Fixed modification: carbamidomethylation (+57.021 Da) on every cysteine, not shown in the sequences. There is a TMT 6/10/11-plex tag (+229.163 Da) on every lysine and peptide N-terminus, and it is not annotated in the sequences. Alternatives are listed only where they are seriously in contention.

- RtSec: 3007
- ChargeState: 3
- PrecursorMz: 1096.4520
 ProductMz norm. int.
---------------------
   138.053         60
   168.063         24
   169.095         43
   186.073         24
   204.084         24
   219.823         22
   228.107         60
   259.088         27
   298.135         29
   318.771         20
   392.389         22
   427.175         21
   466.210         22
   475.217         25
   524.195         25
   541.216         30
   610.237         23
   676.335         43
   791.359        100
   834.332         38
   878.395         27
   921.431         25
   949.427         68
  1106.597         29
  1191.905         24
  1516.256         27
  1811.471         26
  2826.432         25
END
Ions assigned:
y8 834.332
b5 676.335
b6 +D 791.359
b7 +S 878.395
b8 +A 949.427
a8 921.431
PAE internal 298.135
PAEE internal 427.175
PAEEN internal 541.216
Call: GSSSQDSAM[+15.9949]EEEEQGGGSSSPALPAEENSTS
Assignment confidence: low
Neutral mass: 3286.334 Da

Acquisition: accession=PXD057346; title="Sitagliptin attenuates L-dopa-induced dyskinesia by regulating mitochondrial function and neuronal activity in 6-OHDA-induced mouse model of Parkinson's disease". Sample source (organism): Mus musculus. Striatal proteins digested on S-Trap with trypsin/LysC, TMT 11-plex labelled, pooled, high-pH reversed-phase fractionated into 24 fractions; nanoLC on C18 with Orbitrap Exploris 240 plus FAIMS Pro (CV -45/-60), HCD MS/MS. Sample conditions: run type: fraction series; material: striatum; mixed conditions: vehicle + L-dopa and sitagliptin + L-dopa; fraction: fraction 01. Protein cleavage by trypsin. The instrument was Orbitrap Exploris 240, and the fragmentation method was HCD.